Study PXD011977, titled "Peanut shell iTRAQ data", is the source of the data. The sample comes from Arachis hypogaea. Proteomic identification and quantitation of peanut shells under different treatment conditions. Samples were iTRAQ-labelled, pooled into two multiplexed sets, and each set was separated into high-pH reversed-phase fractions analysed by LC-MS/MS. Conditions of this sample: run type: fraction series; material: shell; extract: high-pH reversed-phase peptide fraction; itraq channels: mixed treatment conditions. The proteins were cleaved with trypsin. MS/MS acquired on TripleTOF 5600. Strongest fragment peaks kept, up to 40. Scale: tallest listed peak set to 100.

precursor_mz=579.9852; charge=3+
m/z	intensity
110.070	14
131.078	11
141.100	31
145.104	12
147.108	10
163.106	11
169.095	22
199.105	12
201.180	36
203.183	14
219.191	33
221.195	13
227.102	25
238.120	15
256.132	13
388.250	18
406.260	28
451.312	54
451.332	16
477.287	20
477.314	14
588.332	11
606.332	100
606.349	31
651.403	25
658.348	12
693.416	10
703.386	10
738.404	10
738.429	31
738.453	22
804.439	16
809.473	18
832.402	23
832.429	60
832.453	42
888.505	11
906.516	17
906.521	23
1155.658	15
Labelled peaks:
ion	m/z
y1+ +K(itraq8)	451.31
y3+ +AE	651.40
y4+ +S	738.43
y5+ +A	809.47
y6+ +P	906.52
b1+ +(itraq8)-T	406.26
b3+ +AE	606.33
b4+ +P	703.39
b5+ +E	832.43
y6-H2O+	888.51
y10-NH3++	658.35
b3-H2O+	588.33
a5+	804.44
int EP-CO	199.11
int EP	227.10
Possible identities: {"(itraq8)-TAEPEPASAEK(itraq8)": "firm, 99%"}
PTMs: an iTRAQ 8-plex tag on the N-terminus and an iTRAQ 8-plex tag on K11; Formula: C61[13C]14H124N18[15N]2O26; Calculated mass: 1736.9406 Da; Mass error: -3.9 ppm; Cleavages seen: 8 of 10; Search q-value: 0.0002